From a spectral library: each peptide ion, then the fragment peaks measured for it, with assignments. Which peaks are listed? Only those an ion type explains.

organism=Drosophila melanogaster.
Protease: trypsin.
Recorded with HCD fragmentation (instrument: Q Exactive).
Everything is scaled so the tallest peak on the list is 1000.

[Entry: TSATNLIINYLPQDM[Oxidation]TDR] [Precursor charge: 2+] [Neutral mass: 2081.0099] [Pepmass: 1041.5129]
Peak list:
101.07 , 277 [Imm-Q]
136.08 , 770 [Imm-Y]
171.08 , 159 [b2-H2O]
175.12 , 347 [y1]
216.10 , 223 [internal-TN]
228.13 , 153 [internal-NL]
242.11 , 183 [b3-H2O]
329.18 , 206 [internal-TNL]
341.22 , 118 [internal-NLI]
343.16 , 96 [b4-H2O]
457.20 , 112 [b5-H2O]
458.19 , 115 [b5-NH3]
474.23 , 176 [y4-CH4SO]
538.23 , 148 [y4]
570.29 , 279 [b6-H2O]
571.28 , 275 [b6-NH3]
588.30 , 366 [b6]
653.26 , 96 [y5]
683.37 , 147 [b7-H2O]
684.37 , 155 [b7-NH3]
701.39 , 159 [b7]
814.37 , 771 [y7-CH4SO]
878.37 , 1000 [y7]
927.45 , 257 [y8-CH4SO]
991.45 , 323 [y8]
1090.52 , 198 [y9-CH4SO]
1154.51 , 203 [y9]
1204.56 , 422 [y10-CH4SO]
1268.56 , 402 [y10]
1317.64 , 537 [y11-CH4SO]
1381.64 , 473 [y11]
1430.73 , 268 [y12-CH4SO]
1494.73 , 196 [y12]
//
Reliability: 99%

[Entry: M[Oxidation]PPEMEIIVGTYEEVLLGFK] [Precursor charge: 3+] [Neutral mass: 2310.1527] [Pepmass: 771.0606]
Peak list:
102.06 , 74 [Imm-E]
120.08 , 111 [Imm-F]
129.10 , 155 [y1-H2O]
130.09 , 137 [y1-NH3]
136.08 , 736 [Imm-Y]
147.11 , 260 [y1]
181.10 , 103 [b2-CH4SO]
217.10 , 143 [a2]
227.10 , 110 [internal-PE]
237.12 , 176 [internal-TY-CO]
245.10 , 66 [b2]
259.09 , 78 [internal-EE]
265.12 , 142 [internal-TY]
293.11 , 184 [internal-YE]
294.18 , 160 [y2]
324.16 , 111 [internal-PPE]
351.20 , 571 [y3]
422.16 , 111 [internal-YEE]
455.19 , 139 [internal-PPEM]
464.29 , 471 [y4]
471.19 , 85 [b4]
487.18 , 173 [internal-PEME]
577.37 , 339 [y5]
584.24 , 240 [internal-PPEME]
600.27 , 117 [internal-PEMEI]
602.23 , 107 [b5]
619.33 , 78 [y11-H2O^2+]
667.27 , 108 [b6-CH4SO]
676.44 , 210 [y6]
697.32 , 209 [internal-PPEMEI]
731.27 , 549 [b6]
780.36 , 220 [b7-CH4SO]
805.48 , 351 [y7]
816.36 , 78 [a7]
826.35 , 74 [b7-H2O]
844.36 , 1000 [b7]
893.44 , 155 [b8-CH4SO]
916.51 , 59 [y8-H2O]
934.52 , 457 [y8]
957.44 , 555 [b8]
1056.51 , 122 [b9]
1097.59 , 246 [y9]
1196.57 , 62 [b11-H2O]
1198.63 , 114 [y10]
1237.64 , 171 [y11-H2O]
1255.66 , 350 [y11]
1336.71 , 100 [y12-H2O]
1354.72 , 113 [y12]
//
Reliability: 95%

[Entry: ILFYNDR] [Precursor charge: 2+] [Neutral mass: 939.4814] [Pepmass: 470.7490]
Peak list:
112.09 , 63 [Imm-R-NH3]
120.08 , 733 [Imm-F]
136.08 , 332 [Imm-Y]
158.09 , 79 [y1-NH3]
175.12 , 501 [y1]
199.18 , 674 [a2]
227.18 , 233 [b2]
387.16 , 91 [y3-NH3]
404.19 , 100 [y3]
567.25 , 334 [y4]
697.29 , 62 [y5-NH3]
714.32 , 1000 [y5]
827.40 , 299 [y6]
//
Reliability: 98%

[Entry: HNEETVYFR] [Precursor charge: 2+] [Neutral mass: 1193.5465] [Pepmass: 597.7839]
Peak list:
102.06 , 115 [Imm-E]
110.07 , 1000 [Imm-H]
120.08 , 130 [Imm-F]
136.08 , 546 [Imm-Y]
175.12 , 302 [y1]
235.08 , 56 [b2-NH3]
252.11 , 125 [b2]
468.22 , 49 [y3-NH3]
685.37 , 100 [y5]
814.41 , 161 [y6]
925.44 , 63 [y7-H2O]
943.45 , 170 [y7]
1057.50 , 263 [y8]
//
Reliability: 90%

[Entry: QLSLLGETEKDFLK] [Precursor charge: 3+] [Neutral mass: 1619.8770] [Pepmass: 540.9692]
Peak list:
101.07 , 219 [a1]
102.06 , 324 [Imm-E]
120.08 , 773 [Imm-F]
129.10 , 1000 [y1-H2O]
130.09 , 577 [y1-NH3]
147.11 , 842 [y1]
214.16 , 450 [a2]
224.14 , 183 [b2-H2O]
225.12 , 140 [b2-NH3]
260.20 , 211 [y2]
311.17 , 175 [b3-H2O]
312.15 , 149 [b3-NH3]
407.27 , 211 [y3]
424.26 , 261 [b4-H2O]
440.74 , 221 [y7^2+]
522.30 , 199 [y4]
533.77 , 485 [y9^2+]
535.29 , 134 [p-NH3^3+]
590.32 , 522 [y10^2+]
594.36 , 135 [b6-H2O]
598.81 , 128 [b11-H2O^2+]
650.39 , 242 [y5]
723.41 , 139 [b7-H2O]
779.44 , 135 [y6]
880.48 , 275 [y7]
1066.54 , 399 [y9]
1179.62 , 136 [y10]
//
Reliability: 99%